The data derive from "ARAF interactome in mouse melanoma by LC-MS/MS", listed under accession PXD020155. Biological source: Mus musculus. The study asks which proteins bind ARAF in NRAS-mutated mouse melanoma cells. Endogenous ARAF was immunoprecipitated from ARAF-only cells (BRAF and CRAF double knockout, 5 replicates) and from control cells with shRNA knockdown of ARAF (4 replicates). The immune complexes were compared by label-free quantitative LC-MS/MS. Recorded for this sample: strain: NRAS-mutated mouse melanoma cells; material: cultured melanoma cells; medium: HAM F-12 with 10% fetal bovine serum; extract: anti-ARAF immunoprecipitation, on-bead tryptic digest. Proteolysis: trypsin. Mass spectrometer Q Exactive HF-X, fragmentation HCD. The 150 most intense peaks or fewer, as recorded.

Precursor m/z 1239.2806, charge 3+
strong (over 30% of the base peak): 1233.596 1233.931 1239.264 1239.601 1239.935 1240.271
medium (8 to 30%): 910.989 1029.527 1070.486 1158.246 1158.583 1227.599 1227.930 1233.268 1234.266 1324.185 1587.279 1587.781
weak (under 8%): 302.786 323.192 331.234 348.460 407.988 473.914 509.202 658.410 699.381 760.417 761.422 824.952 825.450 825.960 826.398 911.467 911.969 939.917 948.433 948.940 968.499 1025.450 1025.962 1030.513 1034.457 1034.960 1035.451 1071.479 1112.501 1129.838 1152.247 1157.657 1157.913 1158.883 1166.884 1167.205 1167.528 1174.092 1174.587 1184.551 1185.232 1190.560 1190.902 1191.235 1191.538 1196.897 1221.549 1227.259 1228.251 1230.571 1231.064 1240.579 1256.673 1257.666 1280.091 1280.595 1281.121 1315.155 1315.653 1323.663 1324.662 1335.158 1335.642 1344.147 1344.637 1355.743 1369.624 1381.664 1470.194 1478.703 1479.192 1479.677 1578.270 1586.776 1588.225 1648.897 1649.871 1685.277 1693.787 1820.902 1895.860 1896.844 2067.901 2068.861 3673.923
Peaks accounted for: 331.234 y3+, 760.417 y7+, 1029.527 y10+, 1256.673 y12+, 1355.743 y13+, 1648.897 y16+, 824.952 y16++, 910.989 y18++, 968.499 y19++, 1174.092 y23++, 1323.663 y26++, 1586.776 y31++, 1157.913 y34+++, 826.398 b8+, 1070.486 b10+, 1369.624 b13+, 1895.860 b18+, 948.433 b18++, 2067.901 b20+, 1034.457 b20++, 1112.501 b22++, 1230.571 b24++, 1280.091 b25++, 1344.147 b26++, 1478.703 b29++, 1315.155 y26-NH3++, 1578.270 y31-NH3++, 939.917 b18-NH3++, 1025.450 b20-H2O++, 1221.549 b24-H2O++, 1335.158 b26-H2O++, 1335.642 b26-NH3++, 1470.194 b29-NH3++, 1233.268 precursor-H2O+++, 1233.596 precursor-NH3+++, 1239.264 precursor+++, 761.422 y7+ iso1, 825.450 y16++ iso1, 948.940 b18++ iso1, 1034.960 b20++ iso1, 1158.246 y34+++ iso1, 1158.583 y34+++ iso2, 1174.587 y23++ iso1, 1231.064 b24++ iso1, 1233.931 precursor-NH3+++ iso1, 1234.266 precursor-NH3+++ iso2, 1239.601 precursor+++ iso1, 1239.935 precursor+++ iso2, 1240.271 precursor+++ iso3, 1257.666 y12+ iso1, 1280.595 b25++ iso1, 1315.653 y26-NH3++ iso1, 1344.637 b26++ iso1, 1587.279 y31++ iso1, 1587.781 y31++ iso2
Interpretation: EDGNKPGKEDGNKPGKEDGN(+0.98)GVHVVKPGDTVNDIAK - 90%
Modified residues: deamidation on N20 | Chemical formula: C155H251N47O59 | Theoretical neutral mass: 3714.8085 Da | Precursor mass error: +3.1 ppm | Cleavages seen: 15 of 35 | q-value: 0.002 | Taxon: Staphylococcus aureus | Stretches of unproven order: E1-D2, G3-K5, P6-K8, E9-D10, G11-K13, P14-E17, G19-N20, G21-V22, P27-D29, T30-D33, I34-K36